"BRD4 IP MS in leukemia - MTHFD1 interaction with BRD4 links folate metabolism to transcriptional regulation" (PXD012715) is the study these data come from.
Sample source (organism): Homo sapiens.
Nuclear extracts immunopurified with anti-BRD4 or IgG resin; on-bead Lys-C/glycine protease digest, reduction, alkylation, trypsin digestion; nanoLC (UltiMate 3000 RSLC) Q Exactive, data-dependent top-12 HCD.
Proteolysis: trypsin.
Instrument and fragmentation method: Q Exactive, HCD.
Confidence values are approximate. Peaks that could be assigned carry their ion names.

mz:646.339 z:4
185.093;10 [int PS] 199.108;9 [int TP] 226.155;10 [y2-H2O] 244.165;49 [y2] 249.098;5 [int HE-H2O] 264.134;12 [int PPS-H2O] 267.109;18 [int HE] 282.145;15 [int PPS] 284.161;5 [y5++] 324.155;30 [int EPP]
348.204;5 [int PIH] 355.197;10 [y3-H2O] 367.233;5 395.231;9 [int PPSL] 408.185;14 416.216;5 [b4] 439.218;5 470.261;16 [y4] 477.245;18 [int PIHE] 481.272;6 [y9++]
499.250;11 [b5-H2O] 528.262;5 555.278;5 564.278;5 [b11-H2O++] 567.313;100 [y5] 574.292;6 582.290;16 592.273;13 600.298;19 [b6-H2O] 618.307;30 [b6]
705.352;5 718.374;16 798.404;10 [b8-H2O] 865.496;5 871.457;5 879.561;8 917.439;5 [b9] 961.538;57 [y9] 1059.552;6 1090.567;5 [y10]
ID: KADTTTPTTIDPIHEPPSLPPEPK
ID confidence: high, 90%
Modifications: none
Molecular formula: C115H184N28O39
Calculated mass: 2581.3275 Da
Intensity explained: 81%
Bonds covered: 8 of 23
Protein: Bromodomain-containing protein 4 (BRD4, O60885)
Location: 291-314
Taxon: Homo sapiens
Residues the ladder does not order: K1-T4, P7-T9, I10-H14, P16-L19, P21-E22, P23-K24